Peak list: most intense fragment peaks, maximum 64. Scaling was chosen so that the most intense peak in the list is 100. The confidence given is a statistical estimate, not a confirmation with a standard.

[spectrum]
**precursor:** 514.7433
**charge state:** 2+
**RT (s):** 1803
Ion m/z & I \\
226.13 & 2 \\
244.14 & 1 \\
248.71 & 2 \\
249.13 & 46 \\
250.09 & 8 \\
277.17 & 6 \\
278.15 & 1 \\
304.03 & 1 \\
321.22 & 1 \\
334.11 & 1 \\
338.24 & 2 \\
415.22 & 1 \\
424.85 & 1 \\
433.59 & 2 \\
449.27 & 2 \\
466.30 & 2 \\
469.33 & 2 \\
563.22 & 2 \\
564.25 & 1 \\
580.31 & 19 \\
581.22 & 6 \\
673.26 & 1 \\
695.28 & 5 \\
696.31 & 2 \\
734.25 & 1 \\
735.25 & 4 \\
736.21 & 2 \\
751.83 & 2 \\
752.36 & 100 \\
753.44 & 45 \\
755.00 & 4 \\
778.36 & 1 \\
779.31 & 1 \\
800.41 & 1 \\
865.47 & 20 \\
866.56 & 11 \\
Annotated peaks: 580.31 = y(4) | 695.28 = y(5) +D | 752.36 = y(6) +G | 865.47 = y(7) +L | 277.17 = b(2) +YL | 735.25 = y(6)-17 | 249.13 = a(2) | 581.22 = y(4) iso1 | 696.31 = y(5) iso1 | 736.21 = y(6)-17 iso1 | 753.44 = y(6) iso1 | 866.56 = y(7) iso1
Proposed peptide: YLGDNQYR
ID confidence: near certain
Competing matches: -
Modifications: none; Formula: C45H65N13O15; Mass error: -0.3 ppm; Share of listed intensity explained: 86%; Bonds covered: 4 of 7; Measured neutral mass: 1027.472 Da; Termini: one end was not made by the enzyme; Residues the ladder does not order: N5-R8

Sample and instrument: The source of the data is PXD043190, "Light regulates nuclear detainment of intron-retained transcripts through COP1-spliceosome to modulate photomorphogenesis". Taxon: Arabidopsis thaliana. enzyme=trypsin. The spectra come from Orbitrap Fusion, and fragmentation was by HCD. Fragment tolerance: 0.5 m/z.